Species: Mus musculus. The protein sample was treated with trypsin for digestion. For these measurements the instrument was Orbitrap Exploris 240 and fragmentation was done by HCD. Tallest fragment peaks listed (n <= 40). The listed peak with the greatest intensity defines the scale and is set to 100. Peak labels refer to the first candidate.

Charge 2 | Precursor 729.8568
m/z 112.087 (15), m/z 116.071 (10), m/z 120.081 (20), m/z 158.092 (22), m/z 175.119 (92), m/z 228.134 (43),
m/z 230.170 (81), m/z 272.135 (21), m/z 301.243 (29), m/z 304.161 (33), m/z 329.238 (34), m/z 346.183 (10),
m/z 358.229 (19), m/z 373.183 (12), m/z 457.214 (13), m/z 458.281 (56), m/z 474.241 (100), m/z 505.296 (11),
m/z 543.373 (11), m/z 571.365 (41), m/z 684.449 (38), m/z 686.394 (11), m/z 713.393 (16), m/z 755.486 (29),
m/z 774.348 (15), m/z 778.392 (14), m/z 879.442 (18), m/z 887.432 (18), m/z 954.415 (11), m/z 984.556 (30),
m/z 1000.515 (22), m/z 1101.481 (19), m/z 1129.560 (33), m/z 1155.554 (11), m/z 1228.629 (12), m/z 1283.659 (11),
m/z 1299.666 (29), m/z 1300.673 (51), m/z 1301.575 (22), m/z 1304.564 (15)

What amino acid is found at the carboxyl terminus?
Arginine [R].

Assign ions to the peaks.
175.119 (y1), 304.161 (y2), 954.415 (y8), 1101.481 (y9), 358.229 (b1), 505.296 (b2), 778.392 (b5), 879.442 (b6), 1155.554 (b8), 158.092 (y1-17), 112.087 (immonium R-17), 120.081 (immonium F), 230.170 (whole tag)

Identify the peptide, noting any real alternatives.
#1 [TMT6plex]-QFSGETFEER (99%)
Looks chimeric with: [TMT6plex]-VEIIANDQGNR/2 at m/z 729.40, with 346.183 (y3), 458.281 (b2), 474.241 (y4), 571.365 (b3), 684.449 (b4), 755.486 (b5), 774.348 (y7), 887.432 (y8), 984.556 (b7), 1000.515 (y9), 1129.560 (y10)